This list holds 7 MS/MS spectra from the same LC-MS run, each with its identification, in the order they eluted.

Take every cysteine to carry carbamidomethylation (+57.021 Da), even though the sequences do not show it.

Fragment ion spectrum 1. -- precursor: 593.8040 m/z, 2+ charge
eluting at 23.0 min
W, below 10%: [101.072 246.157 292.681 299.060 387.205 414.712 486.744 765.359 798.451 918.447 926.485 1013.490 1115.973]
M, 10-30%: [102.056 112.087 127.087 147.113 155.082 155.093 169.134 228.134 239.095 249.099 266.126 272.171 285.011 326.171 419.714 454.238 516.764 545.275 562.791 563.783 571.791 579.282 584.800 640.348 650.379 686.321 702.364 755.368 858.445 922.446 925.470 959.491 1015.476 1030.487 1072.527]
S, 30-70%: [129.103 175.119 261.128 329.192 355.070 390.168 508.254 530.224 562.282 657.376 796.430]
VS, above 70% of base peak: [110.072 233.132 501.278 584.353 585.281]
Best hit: PGPYDRPGTAR (0.85); or anything else (0.15)
Monoisotopic mass: 1185.5891 Da | Intensity explained: 38% | Neutral mass: 1185.593 Da
Annotation: 112.087 imm(R-NH3); 127.087 a2; 155.082 b2; 175.119 y1; 246.157 y2; 329.192 y6++; 387.205 y4-NH3; 501.278 y5; 508.254 y9-NH3++; 516.764 y9++; 530.224 b5; 545.275 y10++; 584.800 prec-H2O++; 585.281 prec-NH3++; 640.348 y6-NH3; 657.376 y6; 686.321 b6; 755.368 y7-NH3; 765.359 b7-H2O; 918.447 y8-NH3; 1072.527 y10-NH3

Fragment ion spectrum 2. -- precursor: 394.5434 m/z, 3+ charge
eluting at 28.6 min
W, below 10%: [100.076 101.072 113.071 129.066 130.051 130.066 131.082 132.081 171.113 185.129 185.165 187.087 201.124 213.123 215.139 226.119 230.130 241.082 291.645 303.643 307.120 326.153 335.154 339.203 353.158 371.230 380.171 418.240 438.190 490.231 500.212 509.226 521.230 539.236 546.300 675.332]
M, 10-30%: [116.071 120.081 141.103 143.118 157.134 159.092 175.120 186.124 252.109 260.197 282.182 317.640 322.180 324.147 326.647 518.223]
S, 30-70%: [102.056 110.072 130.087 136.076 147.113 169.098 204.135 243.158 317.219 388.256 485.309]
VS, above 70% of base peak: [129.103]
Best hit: AWHNTSPAIGK (0.99)
Monoisotopic mass: 1180.5989 Da | Intensity explained: 51% | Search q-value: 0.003 | Neutral mass: 1180.608 Da
Annotation: 110.072 imm(H); 129.103 y1-H2O; 130.087 y1-NH3; 147.113 y1; 159.092 imm(W); 186.124 y2-H2O; 204.135 y2; 230.130 a2; 243.158 y5++; 282.182 int. PAI; 317.219 y3; 339.203 int. PAIG; 353.158 int. HNT; 371.230 y4-NH3; 388.256 y4; 438.190 int. WHN; 485.309 y5; 509.226 b4; 539.236 int. WHNT

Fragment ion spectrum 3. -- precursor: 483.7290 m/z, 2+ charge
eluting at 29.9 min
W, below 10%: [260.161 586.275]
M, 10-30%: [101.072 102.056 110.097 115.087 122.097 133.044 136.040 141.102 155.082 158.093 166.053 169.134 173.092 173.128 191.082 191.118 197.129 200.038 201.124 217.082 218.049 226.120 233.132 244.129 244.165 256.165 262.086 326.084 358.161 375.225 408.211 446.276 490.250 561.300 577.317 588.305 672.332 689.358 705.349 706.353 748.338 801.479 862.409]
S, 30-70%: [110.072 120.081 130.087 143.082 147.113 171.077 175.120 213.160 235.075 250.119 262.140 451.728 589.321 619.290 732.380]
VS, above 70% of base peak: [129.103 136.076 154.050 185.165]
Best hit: SM[+15.9949]IEDIDK (0.99)
Monoisotopic mass: 965.4376 Da | Intensity explained: 34% | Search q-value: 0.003 | Neutral mass: 965.443 Da
Annotation: 102.056 imm(E); 129.103 y1-H2O; 130.087 y1-NH3; 147.113 y1; 171.077 b2-CH4SO; 235.075 b2; 244.129 y2-H2O; 262.140 y2; 358.161 int. IED; 375.225 y3; 451.728 prec-CH4SO++; 490.250 y4; 619.290 y5; 732.380 y6

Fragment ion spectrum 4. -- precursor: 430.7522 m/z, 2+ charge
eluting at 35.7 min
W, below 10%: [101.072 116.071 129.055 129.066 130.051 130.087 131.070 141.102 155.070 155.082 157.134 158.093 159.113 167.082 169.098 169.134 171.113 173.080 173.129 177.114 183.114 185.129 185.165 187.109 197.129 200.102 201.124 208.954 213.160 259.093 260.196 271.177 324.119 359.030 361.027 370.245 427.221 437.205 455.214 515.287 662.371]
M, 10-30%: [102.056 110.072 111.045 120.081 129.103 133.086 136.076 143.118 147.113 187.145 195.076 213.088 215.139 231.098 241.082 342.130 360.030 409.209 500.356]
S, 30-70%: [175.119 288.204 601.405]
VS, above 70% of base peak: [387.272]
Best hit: EETIVIR isolated at M+1 (0.99)
Monoisotopic mass: 858.4811 Da | Intensity explained: 52% | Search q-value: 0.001 | Neutral mass: 859.490 Da (M+1 peak)
Annotation: 102.056 a1; 158.093 y1-NH3; 175.119 y1; 185.165 int. IV-CO; 187.145 int. TI-CO; 197.129 int. TI-H2O; 213.160 int. IV; 215.139 int. TI; 231.098 a2; 241.082 b2-H2O; 259.093 b2; 271.177 y2-NH3; 288.204 y2; 342.130 b3-H2O; 370.245 y3-NH3; 387.272 y3; 455.214 b4-H2O; 500.356 y4; 601.405 y5

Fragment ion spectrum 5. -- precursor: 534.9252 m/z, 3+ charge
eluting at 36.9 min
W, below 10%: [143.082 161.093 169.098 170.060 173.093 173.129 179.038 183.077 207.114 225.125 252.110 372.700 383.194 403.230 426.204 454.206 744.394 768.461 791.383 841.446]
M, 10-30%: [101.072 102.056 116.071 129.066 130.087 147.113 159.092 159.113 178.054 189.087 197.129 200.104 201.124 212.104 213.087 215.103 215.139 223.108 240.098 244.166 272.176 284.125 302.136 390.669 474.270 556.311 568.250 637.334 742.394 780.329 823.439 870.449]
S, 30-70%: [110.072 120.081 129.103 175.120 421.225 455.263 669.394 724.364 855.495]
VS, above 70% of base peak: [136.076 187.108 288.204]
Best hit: STQHNPDVSYADLR (0.99)
Monoisotopic mass: 1601.7434 Da | Intensity explained: 39% | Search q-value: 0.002 | Neutral mass: 1601.754 Da
Annotation: 101.072 imm(Q); 110.072 imm(H); 136.076 imm(Y); 161.093 a2; 175.120 y1; 189.087 b2; 284.125 int. DVS-H2O; 288.204 y2; 302.136 int. DVS; 390.669 b7++; 403.230 y3; 454.206 b4; 474.270 y4; 568.250 b5; 637.334 y5; 724.364 y6; 780.329 b7; 823.439 y7

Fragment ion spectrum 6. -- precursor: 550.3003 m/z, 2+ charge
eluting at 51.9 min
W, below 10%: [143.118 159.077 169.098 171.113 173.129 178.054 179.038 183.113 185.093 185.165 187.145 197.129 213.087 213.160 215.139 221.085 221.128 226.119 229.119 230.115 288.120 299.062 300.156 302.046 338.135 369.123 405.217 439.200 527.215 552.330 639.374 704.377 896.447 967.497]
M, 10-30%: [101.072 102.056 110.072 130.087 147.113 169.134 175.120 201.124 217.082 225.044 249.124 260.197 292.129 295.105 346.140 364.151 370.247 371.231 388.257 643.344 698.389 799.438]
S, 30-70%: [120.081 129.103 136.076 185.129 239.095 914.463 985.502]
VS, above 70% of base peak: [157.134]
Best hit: IADTFYQLK isolated at M+1 (0.99)
Monoisotopic mass: 1097.5757 Da | Intensity explained: 67% | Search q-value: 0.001 | Neutral mass: 1098.586 Da (M+1 peak)
Annotation: 101.072 imm(Q); 120.081 imm(F); 129.103 y1-H2O; 130.087 y1-NH3; 136.076 imm(Y); 147.113 y1; 157.134 a2; 185.129 b2; 217.082 int. DT; 221.128 int. TF-CO; 249.124 int. TF; 260.197 y2; 288.120 int. ADT; 292.129 int. YQ; 300.156 b3; 346.140 int. DTF-H2O; 364.151 int. DTF; 370.247 y3-H2O; 371.231 y3-NH3; 388.257 y3; 405.217 int. YQL; 439.200 int. FYQ; 527.215 int. DTFY; 698.389 y5; 799.438 y6; 896.447 y7-H2O; 914.463 y7; 967.497 y8-H2O; 985.502 y8

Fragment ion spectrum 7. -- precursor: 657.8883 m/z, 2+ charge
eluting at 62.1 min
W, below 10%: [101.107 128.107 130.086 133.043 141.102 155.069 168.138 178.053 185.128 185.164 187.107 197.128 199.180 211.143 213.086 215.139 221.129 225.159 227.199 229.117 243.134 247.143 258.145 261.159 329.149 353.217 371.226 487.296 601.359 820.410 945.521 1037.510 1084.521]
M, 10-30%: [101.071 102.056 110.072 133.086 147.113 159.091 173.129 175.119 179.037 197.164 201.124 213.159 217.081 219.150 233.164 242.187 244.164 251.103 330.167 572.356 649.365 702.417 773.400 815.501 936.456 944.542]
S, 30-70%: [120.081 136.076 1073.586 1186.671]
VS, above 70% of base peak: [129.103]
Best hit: KLEELTALLER (0.99)
Monoisotopic mass: 1313.7555 Da | Intensity explained: 24% | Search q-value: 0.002 | Neutral mass: 1313.762 Da
Annotation: 101.107 a1; 102.056 imm(E); 175.119 y1; 225.159 b2-NH3; 242.187 b2; 353.217 b3-H2O; 371.226 b3; 702.417 y6; 815.501 y7; 944.542 y8; 1073.586 y9; 1186.671 y10

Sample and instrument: Proteins were cut into peptides with trypsin. The instrument in this experiment was Q Exactive; ions were fragmented by HCD.